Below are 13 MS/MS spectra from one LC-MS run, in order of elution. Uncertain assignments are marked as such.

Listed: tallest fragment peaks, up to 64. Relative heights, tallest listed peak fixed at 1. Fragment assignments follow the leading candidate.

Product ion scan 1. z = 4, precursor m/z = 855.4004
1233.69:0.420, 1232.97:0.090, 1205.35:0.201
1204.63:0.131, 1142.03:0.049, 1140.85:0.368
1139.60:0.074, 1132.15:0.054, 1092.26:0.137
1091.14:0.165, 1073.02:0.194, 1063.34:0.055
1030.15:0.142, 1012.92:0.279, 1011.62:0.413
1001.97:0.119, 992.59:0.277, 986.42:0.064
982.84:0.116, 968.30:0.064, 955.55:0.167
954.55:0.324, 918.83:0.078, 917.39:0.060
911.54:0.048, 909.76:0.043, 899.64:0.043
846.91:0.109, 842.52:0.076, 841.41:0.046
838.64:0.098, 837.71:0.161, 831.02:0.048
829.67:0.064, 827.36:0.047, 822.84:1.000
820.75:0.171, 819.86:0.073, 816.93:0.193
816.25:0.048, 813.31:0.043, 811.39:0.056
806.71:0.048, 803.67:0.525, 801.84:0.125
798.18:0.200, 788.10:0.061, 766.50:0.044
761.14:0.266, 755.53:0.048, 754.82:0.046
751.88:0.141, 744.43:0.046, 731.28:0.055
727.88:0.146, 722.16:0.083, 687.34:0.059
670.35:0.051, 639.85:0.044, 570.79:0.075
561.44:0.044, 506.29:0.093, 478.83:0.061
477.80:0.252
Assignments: none made
Best candidate: unknown
Measured neutral mass: 3417.572 Da

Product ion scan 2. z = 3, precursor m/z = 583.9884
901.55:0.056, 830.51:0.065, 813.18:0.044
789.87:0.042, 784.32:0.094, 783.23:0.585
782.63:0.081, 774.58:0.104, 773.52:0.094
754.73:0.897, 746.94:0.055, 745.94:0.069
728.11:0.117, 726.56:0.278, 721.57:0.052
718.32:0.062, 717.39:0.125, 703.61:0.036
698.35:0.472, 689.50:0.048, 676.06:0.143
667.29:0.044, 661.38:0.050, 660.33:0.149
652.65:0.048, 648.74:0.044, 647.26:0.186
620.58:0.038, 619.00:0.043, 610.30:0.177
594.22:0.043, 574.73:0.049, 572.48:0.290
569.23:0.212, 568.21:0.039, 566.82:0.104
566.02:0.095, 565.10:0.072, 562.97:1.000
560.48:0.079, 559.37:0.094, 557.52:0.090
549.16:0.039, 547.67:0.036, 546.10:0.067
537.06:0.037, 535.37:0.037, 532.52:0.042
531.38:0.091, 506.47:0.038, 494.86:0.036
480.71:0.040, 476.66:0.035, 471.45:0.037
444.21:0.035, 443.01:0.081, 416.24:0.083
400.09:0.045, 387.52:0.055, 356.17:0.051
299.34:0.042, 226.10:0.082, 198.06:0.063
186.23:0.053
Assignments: none made
Best candidate: no confident match
Measured neutral mass: 1748.943 Da

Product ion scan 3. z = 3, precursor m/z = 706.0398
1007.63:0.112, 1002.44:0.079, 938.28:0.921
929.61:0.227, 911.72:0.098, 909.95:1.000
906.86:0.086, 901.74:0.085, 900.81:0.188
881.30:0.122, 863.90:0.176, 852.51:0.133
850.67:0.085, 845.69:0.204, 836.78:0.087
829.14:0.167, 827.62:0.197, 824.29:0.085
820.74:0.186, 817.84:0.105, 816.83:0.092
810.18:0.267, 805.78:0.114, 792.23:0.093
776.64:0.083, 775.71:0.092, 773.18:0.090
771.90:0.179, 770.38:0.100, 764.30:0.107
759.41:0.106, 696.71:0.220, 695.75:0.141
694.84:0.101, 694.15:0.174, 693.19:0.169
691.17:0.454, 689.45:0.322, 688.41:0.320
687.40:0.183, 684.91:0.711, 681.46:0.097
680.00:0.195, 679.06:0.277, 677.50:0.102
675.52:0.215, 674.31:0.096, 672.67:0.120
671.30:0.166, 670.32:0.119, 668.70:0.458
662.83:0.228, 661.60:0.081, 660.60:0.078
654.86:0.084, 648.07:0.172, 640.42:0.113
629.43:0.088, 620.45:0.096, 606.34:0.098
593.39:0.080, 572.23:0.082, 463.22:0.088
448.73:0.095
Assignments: 606.34 [y10++] | 845.69 [y13++ +YE(cam)E] | 938.28 [y15++ +NA] | 1002.44 [y16++ +K] | 668.70 [y16+++] | 759.41 [y6 or b6-NH3]
Best candidate: IKNAYE(cam)ESLDHLETLKR
Reliability: 30%
Lower-ranked matches: IK(cam)NAYEESLDHLETLKR (25%); (cam)-IKNAYEESLDHLETLKR (10%); IKNAYEE(cam)SLDHLETLKR (5%)
The site of the modification is ambiguous.
Measured neutral mass: 2115.098 Da

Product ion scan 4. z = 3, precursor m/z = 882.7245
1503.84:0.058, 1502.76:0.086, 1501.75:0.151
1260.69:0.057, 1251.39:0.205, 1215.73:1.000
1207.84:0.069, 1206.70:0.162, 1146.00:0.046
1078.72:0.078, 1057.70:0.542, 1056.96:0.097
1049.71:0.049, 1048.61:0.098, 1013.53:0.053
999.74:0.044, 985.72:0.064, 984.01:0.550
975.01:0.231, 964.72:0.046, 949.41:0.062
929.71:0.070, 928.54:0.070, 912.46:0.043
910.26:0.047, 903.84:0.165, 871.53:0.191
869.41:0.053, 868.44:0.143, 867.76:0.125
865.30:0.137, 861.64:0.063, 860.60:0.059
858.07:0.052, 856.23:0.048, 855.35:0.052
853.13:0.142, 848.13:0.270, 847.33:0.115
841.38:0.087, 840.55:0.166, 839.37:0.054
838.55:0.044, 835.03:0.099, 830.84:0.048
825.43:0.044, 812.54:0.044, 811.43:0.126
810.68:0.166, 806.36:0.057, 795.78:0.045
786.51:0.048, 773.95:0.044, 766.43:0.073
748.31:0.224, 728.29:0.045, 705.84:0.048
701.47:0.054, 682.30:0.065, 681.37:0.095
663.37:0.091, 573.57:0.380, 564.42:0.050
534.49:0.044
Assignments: 701.47 [y7] | 985.72 [y9 +RK] | 1260.69 [y11 +DC(cam)] | 975.01 [y17++] | 1048.61 [y18++ +F] | 1078.72 [b17++] | 681.37 [b5-NH3] | 573.57 [y15+++ or y10++] | 810.68 [b20+++ or y14++] | 1501.75 [b12 or y13-H2O]
Best candidate: C(cam)FDKFC(cam)AN(-nh3)TC(cam)VDC(cam)RKPISADAK
Reliability: 40%
Measured neutral mass: 2645.152 Da

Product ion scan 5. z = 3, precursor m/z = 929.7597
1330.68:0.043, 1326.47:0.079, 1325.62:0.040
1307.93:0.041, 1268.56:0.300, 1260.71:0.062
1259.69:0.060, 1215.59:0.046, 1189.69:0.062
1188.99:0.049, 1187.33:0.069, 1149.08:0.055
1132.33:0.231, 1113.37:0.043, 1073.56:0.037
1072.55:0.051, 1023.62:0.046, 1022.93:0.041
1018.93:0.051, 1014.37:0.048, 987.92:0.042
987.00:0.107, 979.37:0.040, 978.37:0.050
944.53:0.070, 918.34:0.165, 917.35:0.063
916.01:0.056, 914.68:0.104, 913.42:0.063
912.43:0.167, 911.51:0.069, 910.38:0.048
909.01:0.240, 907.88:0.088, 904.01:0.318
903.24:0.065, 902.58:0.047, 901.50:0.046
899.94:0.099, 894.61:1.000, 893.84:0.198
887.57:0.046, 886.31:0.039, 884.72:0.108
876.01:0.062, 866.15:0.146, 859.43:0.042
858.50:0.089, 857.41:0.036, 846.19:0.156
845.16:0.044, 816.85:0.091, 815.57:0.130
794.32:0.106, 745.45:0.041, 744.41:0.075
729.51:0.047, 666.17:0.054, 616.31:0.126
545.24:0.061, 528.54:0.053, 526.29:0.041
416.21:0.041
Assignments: none made
Best candidate: unknown
Measured neutral mass: 2786.257 Da

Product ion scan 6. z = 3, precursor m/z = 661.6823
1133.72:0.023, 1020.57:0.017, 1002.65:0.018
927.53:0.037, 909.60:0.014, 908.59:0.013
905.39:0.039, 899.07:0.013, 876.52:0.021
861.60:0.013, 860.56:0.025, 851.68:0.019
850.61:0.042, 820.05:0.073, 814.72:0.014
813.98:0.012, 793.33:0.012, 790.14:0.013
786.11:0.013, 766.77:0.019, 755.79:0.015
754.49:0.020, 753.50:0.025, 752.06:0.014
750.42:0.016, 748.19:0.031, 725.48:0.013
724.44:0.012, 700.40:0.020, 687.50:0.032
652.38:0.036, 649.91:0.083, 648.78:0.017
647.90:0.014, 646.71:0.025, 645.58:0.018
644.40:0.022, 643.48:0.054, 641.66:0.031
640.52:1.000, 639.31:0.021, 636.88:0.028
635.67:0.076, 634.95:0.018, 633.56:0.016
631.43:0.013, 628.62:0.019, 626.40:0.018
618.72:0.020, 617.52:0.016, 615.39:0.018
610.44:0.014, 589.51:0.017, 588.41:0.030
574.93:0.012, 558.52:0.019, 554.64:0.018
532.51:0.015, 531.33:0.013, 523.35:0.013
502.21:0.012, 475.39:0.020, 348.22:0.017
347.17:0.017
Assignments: 475.39 [y4] | 588.41 [y5 +L] | 687.50 [y6 +V] | 850.61 [y7 +Y] | 876.52 [b7] | 1133.72 [b10 +GSL] | 820.05 [y15-H2O++] | 851.68 [y7 M+1]
Best candidate: (cam)-RLGFSEEGSLYVLKGDR
Reliability: 30%
Lower-ranked matches: RLGFSE(cam)EGSLYVLKGDR (30%); RLGFSEE(cam)GSLYVLKGDR (10%)
The site of the modification is ambiguous.
Measured neutral mass: 1982.025 Da

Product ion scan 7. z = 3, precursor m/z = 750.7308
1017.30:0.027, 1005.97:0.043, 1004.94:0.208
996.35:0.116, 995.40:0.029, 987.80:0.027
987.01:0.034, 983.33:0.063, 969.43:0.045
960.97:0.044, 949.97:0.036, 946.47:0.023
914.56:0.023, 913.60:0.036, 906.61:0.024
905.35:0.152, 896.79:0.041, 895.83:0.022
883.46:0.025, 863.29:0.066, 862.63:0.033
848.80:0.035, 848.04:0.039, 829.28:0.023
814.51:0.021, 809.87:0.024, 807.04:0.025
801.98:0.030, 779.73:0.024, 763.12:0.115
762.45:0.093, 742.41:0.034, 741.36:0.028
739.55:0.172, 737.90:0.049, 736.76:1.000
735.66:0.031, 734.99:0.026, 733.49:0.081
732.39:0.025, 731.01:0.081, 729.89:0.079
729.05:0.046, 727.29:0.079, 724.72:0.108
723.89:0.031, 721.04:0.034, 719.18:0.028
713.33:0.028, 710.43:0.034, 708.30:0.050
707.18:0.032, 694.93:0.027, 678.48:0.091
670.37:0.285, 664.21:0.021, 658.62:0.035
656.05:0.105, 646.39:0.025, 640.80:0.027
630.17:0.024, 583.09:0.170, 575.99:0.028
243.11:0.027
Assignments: none made
Best candidate: no confident match
Measured neutral mass: 2249.171 Da

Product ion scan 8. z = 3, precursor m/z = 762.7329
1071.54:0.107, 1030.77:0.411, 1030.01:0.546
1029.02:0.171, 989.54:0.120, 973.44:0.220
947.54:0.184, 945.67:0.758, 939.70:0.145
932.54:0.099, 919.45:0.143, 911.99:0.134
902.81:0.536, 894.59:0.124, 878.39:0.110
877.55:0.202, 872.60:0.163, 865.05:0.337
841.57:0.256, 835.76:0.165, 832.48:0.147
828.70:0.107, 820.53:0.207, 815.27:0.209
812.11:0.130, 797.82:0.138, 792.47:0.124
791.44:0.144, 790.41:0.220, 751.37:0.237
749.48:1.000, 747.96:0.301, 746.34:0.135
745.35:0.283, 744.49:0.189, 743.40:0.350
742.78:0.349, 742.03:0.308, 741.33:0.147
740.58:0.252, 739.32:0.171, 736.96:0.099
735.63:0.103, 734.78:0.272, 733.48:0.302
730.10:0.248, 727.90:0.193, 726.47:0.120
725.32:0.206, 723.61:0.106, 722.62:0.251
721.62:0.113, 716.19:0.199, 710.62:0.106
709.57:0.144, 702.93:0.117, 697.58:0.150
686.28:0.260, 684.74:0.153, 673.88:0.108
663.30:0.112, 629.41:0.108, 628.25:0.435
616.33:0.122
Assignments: 733.48 [y6] | 790.41 [y7 +G] | 919.45 [y8 +E] | 745.35 [y13++] | 877.55 [b16++] | 791.44 [y7 M+1]
Best candidate: AKVKLEQQVDDLEGSLEQEK
Reliability: 15%
Lower-ranked matches: LGLGNN(deam)RITDIENGTFANIPR (10%); LGLGN(deam)NRITDIENGTFANIPR (5%); LGLGNNR(cit)ITDIENGTFANIPR (5%)
Measured neutral mass: 2285.177 Da

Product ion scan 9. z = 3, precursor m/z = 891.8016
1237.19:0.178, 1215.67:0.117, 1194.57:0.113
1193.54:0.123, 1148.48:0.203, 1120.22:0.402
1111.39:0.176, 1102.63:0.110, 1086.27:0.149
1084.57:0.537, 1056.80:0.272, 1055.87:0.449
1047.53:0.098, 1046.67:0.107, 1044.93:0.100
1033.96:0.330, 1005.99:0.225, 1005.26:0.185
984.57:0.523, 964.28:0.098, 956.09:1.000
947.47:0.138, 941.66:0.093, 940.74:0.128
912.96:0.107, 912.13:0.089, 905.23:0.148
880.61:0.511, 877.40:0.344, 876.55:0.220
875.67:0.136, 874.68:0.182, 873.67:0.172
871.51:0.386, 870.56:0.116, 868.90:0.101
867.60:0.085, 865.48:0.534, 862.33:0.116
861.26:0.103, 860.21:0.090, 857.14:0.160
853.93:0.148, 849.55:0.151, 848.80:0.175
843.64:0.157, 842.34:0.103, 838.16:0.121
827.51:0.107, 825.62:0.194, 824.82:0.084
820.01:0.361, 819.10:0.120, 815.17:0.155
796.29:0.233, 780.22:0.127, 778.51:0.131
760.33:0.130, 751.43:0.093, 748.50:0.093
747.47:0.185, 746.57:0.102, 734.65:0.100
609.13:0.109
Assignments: 747.47 [y6] | 1102.63 [y9 +LNK] | 751.43 [y12++ +REN] | 820.01 [y13++ +H] | 876.55 [y14++ +L] | 912.13 [y15++ +A] | 1005.26 [y17++ +VS] | 1055.87 [y18++ +T] | 964.28 [b17++] | 1086.27 [b19++ +LM] | 1193.54 [b21++ or y20++] | 748.50 [y6 M+1]
Best candidate: (cam)-GSSFQTVSALHRENLNKLMTNLR
Reliability: 15%
Lower-ranked matches: GSSFQTVSALHRENLNK(cam)LMTNLR (5%); GSSFQTVSALH(cam)RENLNKLMTNLR (5%)
The site of the modification is ambiguous.
Measured neutral mass: 2672.383 Da

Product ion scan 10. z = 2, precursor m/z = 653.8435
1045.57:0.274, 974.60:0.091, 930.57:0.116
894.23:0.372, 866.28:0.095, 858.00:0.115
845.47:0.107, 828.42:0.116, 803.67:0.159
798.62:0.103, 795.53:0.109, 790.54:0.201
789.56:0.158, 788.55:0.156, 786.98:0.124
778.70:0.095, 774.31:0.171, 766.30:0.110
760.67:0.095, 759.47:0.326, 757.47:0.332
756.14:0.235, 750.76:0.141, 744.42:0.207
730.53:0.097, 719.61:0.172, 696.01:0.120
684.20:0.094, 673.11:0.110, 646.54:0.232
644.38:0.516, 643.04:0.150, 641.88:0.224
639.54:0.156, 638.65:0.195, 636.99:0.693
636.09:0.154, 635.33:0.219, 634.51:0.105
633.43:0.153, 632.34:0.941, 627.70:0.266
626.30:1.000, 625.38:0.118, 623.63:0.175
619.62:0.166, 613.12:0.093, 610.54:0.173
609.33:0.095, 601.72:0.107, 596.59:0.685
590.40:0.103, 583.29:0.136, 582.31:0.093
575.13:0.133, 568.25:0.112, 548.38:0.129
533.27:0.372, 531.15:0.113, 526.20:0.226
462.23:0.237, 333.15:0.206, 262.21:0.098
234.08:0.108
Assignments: 333.15 [y2 +WK] | 462.23 [y3 +E] | 533.27 [y4 +A] | 759.47 [y6 +IL] | 930.57 [y7 +K(carb)] | 1045.57 [y8 +D] | 262.21 [b2 +NF] | 548.38 [b4 +DK(carb)] | 845.47 [b7 +ILA] | 974.60 [b8 +E] | 531.15 [b4-NH3] | 828.42 [b7-NH3] | 234.08 [a2] | 760.67 [y6 M+1]
Best candidate: NFDK(carb)ILAEWK
Reliability: 90%
Modifications: carbamylation on K4
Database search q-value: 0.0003
Measured neutral mass: 1305.672 Da

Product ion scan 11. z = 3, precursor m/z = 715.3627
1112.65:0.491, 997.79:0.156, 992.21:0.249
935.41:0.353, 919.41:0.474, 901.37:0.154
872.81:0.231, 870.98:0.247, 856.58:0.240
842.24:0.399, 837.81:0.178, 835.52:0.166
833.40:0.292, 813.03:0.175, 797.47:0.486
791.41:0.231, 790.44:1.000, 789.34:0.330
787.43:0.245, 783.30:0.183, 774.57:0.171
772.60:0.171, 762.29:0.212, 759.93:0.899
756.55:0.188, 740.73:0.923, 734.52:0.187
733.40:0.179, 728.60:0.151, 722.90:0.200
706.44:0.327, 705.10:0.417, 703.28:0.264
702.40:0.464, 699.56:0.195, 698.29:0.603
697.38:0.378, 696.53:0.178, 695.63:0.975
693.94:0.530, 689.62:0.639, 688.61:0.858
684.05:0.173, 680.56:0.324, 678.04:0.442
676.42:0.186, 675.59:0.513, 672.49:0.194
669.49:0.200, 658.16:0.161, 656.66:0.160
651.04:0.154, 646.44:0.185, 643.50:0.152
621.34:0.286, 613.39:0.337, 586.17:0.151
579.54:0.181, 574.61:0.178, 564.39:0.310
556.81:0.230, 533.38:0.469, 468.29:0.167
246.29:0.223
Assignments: 533.38 [y4] | 646.44 [y5 +L] | 733.40 [y6 +S] | 790.44 [y7 +G] | 919.41 [y8 +E] | 574.61 [y10++ +DL] | 783.30 [b6] | 1112.65 [b9 +VDD] | 556.81 [b9++] | 613.39 [b10++ +L] | 678.04 [b11++ +E] | 706.44 [b12++ +G] | 870.98 [b15++ +SLE] | 935.41 [b16++ +Q] | 791.41 [y7 M+1]
Best candidate: VK(cam)LEQQVDDLEGSLEQEK
Reliability: 20%
Lower-ranked matches: (cam)-VKLEQQVDDLEGSLEQEK (20%); VKLEQQVD(cam)DLEGSLEQEK (15%); VKLE(cam)QQVDDLEGSLEQEK (15%)
The site of the modification is ambiguous.
Measured neutral mass: 2143.066 Da

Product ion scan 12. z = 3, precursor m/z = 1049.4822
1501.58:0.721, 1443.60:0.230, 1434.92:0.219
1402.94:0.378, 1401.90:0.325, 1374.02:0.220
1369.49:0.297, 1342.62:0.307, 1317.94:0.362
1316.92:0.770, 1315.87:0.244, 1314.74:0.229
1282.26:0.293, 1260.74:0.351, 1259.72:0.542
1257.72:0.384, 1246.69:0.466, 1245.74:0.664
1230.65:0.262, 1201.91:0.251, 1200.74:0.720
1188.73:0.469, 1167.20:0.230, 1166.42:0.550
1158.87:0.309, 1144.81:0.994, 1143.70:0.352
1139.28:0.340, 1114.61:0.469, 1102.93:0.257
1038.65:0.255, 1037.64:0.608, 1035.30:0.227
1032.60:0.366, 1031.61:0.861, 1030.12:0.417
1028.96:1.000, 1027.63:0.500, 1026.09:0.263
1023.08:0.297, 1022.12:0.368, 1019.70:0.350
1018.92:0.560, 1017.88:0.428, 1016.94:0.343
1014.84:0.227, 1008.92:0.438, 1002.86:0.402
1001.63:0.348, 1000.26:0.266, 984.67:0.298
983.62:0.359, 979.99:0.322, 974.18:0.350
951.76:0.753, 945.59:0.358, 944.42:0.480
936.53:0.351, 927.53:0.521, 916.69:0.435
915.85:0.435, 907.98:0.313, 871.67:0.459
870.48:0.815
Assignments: none made
Best candidate: no reliable match
Measured neutral mass: 3145.425 Da

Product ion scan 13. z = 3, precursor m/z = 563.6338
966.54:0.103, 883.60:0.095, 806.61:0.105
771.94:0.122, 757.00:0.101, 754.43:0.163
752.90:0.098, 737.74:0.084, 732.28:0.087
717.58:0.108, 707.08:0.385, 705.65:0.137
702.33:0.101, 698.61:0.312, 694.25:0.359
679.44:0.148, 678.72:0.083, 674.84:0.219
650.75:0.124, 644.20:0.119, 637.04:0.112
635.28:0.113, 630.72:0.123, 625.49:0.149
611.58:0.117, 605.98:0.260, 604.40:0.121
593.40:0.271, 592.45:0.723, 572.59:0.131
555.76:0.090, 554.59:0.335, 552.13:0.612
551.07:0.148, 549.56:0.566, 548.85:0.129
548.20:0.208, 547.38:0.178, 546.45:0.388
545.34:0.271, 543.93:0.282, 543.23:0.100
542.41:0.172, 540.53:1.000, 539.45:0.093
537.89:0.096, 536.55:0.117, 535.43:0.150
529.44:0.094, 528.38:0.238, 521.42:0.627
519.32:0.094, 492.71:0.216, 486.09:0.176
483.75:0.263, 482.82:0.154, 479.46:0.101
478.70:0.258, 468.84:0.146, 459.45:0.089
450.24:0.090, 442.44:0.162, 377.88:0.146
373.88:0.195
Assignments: 592.45 [y5] | 705.65 [y6 +I] | 806.61 [y7 +T] | 528.38 [b5] | 625.49 [b6 +P] | 754.43 [b7 +E] | 377.88 [b7++] | 883.60 [b8 +E] | 442.44 [b8++] | 549.56 [b10++ +TI] | 605.98 [b11++ +L] | 698.61 [b13++ +NA] | 771.94 [b14++ +F] | 540.53 [b10-H2O++] | 529.44 [b5 M+1] | 593.40 [y5 M+1]
Best candidate: (carb)-LKGADPEETILNAFK
Reliability: 70%
Lower-ranked matches: LK(carb)GADPEETILNAFK (10%)
The site of the modification is ambiguous.
Measured neutral mass: 1687.880 Da

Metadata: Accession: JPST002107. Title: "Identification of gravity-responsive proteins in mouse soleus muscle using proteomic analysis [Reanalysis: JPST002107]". Source species: Mus musculus. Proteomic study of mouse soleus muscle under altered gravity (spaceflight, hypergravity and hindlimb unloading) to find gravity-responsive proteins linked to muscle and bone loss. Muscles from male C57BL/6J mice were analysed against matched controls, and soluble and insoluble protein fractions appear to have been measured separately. Digest: trypsin. Acquired on LTQ Orbitrap Elite. Fragment masses are of low resolution, good to about 0.5 m/z.